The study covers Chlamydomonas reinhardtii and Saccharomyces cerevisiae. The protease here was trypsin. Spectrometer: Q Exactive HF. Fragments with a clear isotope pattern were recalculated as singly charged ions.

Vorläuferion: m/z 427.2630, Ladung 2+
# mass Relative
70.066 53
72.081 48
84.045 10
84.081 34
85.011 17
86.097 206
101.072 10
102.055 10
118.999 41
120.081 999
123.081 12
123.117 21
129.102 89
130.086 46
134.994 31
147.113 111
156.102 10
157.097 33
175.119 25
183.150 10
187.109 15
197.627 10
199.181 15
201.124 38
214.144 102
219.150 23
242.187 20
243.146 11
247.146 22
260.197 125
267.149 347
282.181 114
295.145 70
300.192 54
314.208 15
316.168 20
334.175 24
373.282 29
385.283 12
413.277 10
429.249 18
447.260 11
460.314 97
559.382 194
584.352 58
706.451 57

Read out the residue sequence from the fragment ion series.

The neutral mass of the precursor (m/z 427.2630, 2+) is 852.511 Da.

y ions read from the C-terminal end; the starting point is water plus a proton (19.018):
y1 147.113: +128.095 = K
y2 260.197: +113.084 = L/I
y3 373.282: +113.085 = L/I
y4 460.314: +87.032 = S
y5 559.382: +99.068 = V
y6 706.451: +147.069 = F
Difference between MH+ and the last y ion: 147.07 = F

The peptide comes out as FFVSLLK, calculated mass 852.511 Da. The masses do not tell L from I, so that choice is not read from the ladders.

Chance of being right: 99%
Peaks accounted for:
m/z 72.081: Imm-V
m/z 84.081: Imm-K-NH3
m/z 86.097: Imm-L/I
m/z 120.081: Imm-F
m/z 129.102: y1-H2O
m/z 130.086: y1-NH3
m/z 147.113: y1
m/z 187.109: int(VS)
m/z 201.124: int(SL)
m/z 219.150: int(FV-CO)
m/z 242.187: y2-H2O
m/z 247.146: int(FV)
m/z 260.197: y2
m/z 267.149: a2
m/z 282.181: int(VSL-H2O)
m/z 295.145: b2
m/z 300.192: int(VSL)
m/z 314.208: int(SLL)
m/z 316.168: int(FVS-H2O)
m/z 334.175: int(FVS)
m/z 373.282: y3
m/z 413.277: int(VSLL)
m/z 447.260: int(FVSL)
m/z 460.314: y4
m/z 559.382: y5
m/z 706.451: y6